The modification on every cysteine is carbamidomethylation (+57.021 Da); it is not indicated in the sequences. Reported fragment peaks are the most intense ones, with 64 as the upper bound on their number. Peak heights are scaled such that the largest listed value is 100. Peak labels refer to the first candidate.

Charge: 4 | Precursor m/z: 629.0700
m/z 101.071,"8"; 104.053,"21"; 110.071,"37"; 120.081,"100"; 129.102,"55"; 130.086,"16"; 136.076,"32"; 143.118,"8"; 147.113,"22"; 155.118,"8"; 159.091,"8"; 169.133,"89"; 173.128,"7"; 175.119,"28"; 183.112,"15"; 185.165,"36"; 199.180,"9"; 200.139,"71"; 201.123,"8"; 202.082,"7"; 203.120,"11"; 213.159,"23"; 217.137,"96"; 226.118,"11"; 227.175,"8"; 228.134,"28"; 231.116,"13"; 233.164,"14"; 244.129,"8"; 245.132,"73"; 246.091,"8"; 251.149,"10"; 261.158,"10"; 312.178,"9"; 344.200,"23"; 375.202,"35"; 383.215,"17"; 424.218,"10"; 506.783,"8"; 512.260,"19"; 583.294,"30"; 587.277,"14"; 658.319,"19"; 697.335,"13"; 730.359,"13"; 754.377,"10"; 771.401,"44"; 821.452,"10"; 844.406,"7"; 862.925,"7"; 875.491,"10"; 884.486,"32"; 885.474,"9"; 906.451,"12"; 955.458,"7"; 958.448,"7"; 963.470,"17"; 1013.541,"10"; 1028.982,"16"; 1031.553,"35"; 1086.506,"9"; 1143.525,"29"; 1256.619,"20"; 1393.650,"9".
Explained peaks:
101.07,Imm-Q
104.05,Imm-M
110.07,Imm-H
120.08,Imm-F
175.12,y1
185.17,internal-VL-CO
202.08,internal-NS
203.12,internal-MV-CO
213.16,internal-VL
217.14,a2
231.12,internal-MV
233.16,internal-FL-CO
244.13,y6+++
245.13,b2
246.09,internal-MN
251.15,internal-LH
261.16,internal-FL
312.18,y2
344.20,b3
383.22,y3
512.26,y4
583.29,y5
697.34,y12++
730.36,y6
844.41,y7
862.93,y15++
906.45,y16++
958.45,y8
963.47,y17++
1028.98,y18++
1086.51,y9
1143.53,y10
1256.62,y11
Candidate sequences:
1. IMVLMNSAFLHLGQNNFAEAHR, secure, 99%
Modifications: none; Formula: C111H173N33O30S2; Theoretical neutral mass: 2512.2468 Da; Share of listed intensity explained: 53%; Cleavages seen: 18 of 21; Protein match: Trafficking protein particle complex subunit 12 (TRAPPC12, Q8WVT3); Location: 620-641; Species: Homo sapiens; Order taken from the database: I1-M2, A8-L10
Probably co-isolated: NLFILAYNYK [z=2] - y1 147.11, b2 228.13, b3 375.20, y3 424.22, y4 587.28, y5 658.32, y6 771.40, y7 884.49, y8 1031.55

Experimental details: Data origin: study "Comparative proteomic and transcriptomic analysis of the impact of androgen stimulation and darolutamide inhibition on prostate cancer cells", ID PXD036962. The sample is from Homo sapiens. The sample: strain: VCaP; material: prostate cancer cell line. The peptides result from digestion with trypsin. Spectra were recorded on Q Exactive Plus using HCD fragmentation.